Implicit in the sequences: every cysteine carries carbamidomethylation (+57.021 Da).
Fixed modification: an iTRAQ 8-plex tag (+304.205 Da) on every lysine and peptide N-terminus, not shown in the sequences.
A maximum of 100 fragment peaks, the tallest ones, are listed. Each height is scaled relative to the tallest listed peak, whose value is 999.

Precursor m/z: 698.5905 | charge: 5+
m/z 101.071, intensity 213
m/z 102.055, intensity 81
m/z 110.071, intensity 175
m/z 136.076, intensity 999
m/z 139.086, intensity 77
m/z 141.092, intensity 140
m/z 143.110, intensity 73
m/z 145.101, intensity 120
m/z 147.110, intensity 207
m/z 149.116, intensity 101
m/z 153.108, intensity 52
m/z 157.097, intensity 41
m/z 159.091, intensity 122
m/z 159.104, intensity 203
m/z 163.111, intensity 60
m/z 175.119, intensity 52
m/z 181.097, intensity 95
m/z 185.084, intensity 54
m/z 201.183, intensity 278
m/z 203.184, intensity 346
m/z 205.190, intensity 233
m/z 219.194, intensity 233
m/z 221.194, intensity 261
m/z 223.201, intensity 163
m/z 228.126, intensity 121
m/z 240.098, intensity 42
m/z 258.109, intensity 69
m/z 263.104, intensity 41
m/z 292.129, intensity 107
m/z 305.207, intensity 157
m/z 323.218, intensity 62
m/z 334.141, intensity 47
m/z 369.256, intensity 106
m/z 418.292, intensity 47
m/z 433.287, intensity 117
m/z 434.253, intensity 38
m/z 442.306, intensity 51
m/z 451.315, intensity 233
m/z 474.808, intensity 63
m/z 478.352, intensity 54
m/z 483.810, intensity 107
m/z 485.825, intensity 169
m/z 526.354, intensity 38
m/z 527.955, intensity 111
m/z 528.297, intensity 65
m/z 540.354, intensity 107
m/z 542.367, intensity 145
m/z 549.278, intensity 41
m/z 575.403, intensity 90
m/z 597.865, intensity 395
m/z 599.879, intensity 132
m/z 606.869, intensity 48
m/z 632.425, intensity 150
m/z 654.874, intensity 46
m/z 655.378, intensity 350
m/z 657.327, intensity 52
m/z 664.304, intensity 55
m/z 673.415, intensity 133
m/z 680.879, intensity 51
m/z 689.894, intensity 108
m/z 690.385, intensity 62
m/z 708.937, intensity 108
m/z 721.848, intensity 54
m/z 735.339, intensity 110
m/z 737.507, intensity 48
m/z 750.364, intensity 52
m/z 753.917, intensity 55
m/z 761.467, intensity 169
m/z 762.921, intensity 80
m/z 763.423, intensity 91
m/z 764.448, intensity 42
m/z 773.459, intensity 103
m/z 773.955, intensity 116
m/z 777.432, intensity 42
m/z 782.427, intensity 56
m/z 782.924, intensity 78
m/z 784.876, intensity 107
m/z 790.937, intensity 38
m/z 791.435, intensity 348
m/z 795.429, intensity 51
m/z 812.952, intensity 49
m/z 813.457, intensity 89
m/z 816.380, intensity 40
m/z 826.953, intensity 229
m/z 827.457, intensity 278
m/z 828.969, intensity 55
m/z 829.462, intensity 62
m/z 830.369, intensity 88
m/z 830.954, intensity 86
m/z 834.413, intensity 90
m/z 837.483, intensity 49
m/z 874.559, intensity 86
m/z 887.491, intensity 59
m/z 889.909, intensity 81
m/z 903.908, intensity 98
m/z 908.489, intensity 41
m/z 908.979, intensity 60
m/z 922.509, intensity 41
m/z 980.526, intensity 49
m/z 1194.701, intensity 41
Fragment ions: y1+ +K = 451.315, y2++ +K = 442.306, y3++ +S = 485.825, y4++ +I = 542.367, y5++ +D = 599.879, y6++ +F = 673.415, y7++ +A = 708.937, y8++ +E = 773.459, y9++ +Q = 837.483, b1+ +K = 737.507, b1++ = 369.256, b2++ +Q = 433.287, b3++ +T = 483.810, b4++ +I = 540.354, b5++ +D = 597.865, b6++ +N(+0.98) = 655.378, b8++ +SQ = 762.921, b9++ +G = 791.435, b10++ +A = 826.953, b11++ +Y = 908.489, y8-H2O++ = 764.448, y9-NH3++ = 828.969, b3-H2O++ = 474.808, b7-H2O++ = 689.894, b7-NH3++ = 690.385, b8-H2O++ = 753.917, b9-H2O++ = 782.427, b9-NH3++ = 782.924, internal GAY = 292.129, imm. Q = 101.071, imm. E = 102.055, imm. Y = 136.076, b8++ 13C = 763.423, y8++ 13C = 773.955, b10++ 13C = 827.457
Proposed peptide: KQTIDN(+0.98)SQGAYQEAFDISKK [0.98]
Error: -2.1 ppm; Share of listed intensity explained: 47%; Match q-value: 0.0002; Residues whose order the peaks leave open: S7-Q8

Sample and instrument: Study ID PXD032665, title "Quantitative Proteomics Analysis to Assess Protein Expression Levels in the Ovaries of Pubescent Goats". The sample material stems from Capra hircus. Experimental condition: strain: Anhui white goat; material: ovary; itraq mix: prepubertal and pubertal ovaries. Digestion was done with trypsin. Which instrument? Q Exactive HF.